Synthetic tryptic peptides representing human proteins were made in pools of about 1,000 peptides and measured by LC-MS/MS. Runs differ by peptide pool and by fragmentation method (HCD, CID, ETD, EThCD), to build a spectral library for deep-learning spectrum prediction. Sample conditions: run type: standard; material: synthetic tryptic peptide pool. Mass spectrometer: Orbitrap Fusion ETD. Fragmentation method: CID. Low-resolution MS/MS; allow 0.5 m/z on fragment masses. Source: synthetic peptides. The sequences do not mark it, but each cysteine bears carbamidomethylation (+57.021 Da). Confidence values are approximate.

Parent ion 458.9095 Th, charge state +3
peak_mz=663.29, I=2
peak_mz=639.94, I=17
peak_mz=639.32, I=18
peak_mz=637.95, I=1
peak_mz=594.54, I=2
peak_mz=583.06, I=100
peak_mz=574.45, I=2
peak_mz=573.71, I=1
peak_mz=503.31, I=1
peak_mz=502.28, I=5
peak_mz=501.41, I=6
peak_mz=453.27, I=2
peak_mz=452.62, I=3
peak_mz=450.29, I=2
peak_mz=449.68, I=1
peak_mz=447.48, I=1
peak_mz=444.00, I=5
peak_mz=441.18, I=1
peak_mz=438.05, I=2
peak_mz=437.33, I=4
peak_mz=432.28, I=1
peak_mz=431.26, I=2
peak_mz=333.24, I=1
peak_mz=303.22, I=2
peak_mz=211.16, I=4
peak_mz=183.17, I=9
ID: PLYDRLDAQGAR (prob. 99%)
Modifications: none | Calculated monoisotopic mass: 1373.7052 Da | Precursor mass error: +1.1 ppm | Explained intensity: 75% | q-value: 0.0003 | Precursor neutral mass: 1373.707 Da
Peaks accounted for:
183.17: a2+
211.16: b2+
437.33: b7++
444.00: y8++
501.41: y9++
583.06: y10++
639.32: y11++